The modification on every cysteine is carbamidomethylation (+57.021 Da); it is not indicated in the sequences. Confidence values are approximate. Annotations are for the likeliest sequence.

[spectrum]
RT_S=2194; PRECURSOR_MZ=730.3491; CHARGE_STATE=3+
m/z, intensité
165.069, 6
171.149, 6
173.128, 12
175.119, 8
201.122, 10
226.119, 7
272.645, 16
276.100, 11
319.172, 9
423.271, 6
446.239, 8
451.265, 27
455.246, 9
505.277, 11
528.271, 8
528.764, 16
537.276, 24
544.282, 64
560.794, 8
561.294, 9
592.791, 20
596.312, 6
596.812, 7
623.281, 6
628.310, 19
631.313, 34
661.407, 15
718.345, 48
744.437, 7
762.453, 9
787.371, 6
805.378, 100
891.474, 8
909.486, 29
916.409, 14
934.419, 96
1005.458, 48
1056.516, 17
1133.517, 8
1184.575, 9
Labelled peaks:
- y1+, 175.119
- y3+, 319.172
- y5+, 544.282
- y5++, 272.645
- y6+, 631.313
- y7+, 718.345
- y8+, 805.378
- y9+, 934.419
- y10+, 1005.458
- y11+, 1133.517
- b2+, 201.122
- b4+, 451.265
- b6+, 661.407
- b7+, 762.453
- b8+, 909.486
- b8++, 455.246
- b9+, 1056.516
- b9++, 528.764
- b10+, 1184.575
- b10++, 592.791
- b11++, 628.310
- y8-H2O+, 787.371
- y9-H2O+, 916.409
- b7-H2O+, 744.437
- b8-H2O+, 891.474
- b8-H2O++, 446.239
- a2+, 173.128
- a4+, 423.271
- internal PQ, 226.119
- internal M[Oxidation]Q, 276.100
Matches: {"SLIHPLTM[Oxidation]M[Oxidation]QAESSSPQSGR": "confident"}
Elemental formula: C89H149N27O33S2
Precursor error: +0.1 ppm
Matched intensity: 88%
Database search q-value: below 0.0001
From protein: Protein tilB homolog (100118264, A0A7M7LJ51)
Location: 139-158
Protein's organism: Nasonia vitripennis

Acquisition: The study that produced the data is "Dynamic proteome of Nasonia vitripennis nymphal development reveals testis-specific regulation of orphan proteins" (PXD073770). Sample species: Nasonia vitripennis. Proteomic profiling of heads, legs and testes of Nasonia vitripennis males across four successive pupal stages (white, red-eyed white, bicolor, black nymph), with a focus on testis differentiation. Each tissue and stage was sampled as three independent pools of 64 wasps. Peptides were produced with trypsin as the protease. Spectra from Q Exactive HF.